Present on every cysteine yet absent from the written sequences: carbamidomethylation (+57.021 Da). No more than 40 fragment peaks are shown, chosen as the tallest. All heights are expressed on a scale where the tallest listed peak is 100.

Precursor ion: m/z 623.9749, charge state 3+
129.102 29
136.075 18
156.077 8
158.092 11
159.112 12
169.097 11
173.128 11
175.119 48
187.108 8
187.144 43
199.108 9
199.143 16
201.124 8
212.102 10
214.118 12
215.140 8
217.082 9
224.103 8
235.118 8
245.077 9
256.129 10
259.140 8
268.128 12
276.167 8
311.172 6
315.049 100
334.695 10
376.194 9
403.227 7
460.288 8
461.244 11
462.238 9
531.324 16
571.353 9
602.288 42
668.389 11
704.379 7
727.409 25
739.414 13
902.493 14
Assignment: AESCHLAQAPHHAVVSR, 90%
Molecular formula: C78H124N28O24S
Precursor error: -1.9 ppm
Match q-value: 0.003
Organism: Vicugna pacos
Neutral mass: 1868.903 Da
Residues the ladder does not order: A1-A9, V14-S16
Marked peaks: 158.092 y(1)-17 | 175.119 y(1) | 334.695 y(6)^2 | 403.227 y(7)^2 | 460.288 y(4) | 531.324 y(5) | 668.389 y(6) | 902.493 y(8)

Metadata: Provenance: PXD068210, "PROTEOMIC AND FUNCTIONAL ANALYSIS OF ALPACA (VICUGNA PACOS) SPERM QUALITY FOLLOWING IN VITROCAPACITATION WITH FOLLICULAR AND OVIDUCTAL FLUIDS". Taxon: Vicugna pacos. Recorded for this sample: material: follicular fluid; time: preovulatory (7-9 mm follicles). The proteins were cleaved with trypsin. The spectra come from Q Exactive, and fragmentation was by HCD.